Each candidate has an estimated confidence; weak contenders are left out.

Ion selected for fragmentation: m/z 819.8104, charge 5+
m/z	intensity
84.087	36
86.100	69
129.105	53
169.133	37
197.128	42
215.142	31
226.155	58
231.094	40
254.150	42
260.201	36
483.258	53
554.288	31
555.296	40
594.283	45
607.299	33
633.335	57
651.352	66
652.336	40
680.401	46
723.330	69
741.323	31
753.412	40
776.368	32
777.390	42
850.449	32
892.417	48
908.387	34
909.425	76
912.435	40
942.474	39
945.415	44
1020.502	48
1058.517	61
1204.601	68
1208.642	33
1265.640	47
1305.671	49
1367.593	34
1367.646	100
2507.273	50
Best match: QEPKQEPAPVVEEKPAVESGTIIASIYFDFDKYEIK - 60%
Marked peaks:
y(2)	260.201
y(5)	680.401
y(9)	1204.601
y(10)	1367.646
b(4)	483.258
y(1)-H2O	129.105
b(5)-NH3	594.283
b(6)-NH3	723.330
PVVEE internal	554.288
PKQEPA internal	651.352

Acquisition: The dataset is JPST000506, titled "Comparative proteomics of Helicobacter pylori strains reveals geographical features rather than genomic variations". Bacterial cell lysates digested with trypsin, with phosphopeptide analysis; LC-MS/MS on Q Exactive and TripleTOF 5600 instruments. The digesting enzyme was trypsin.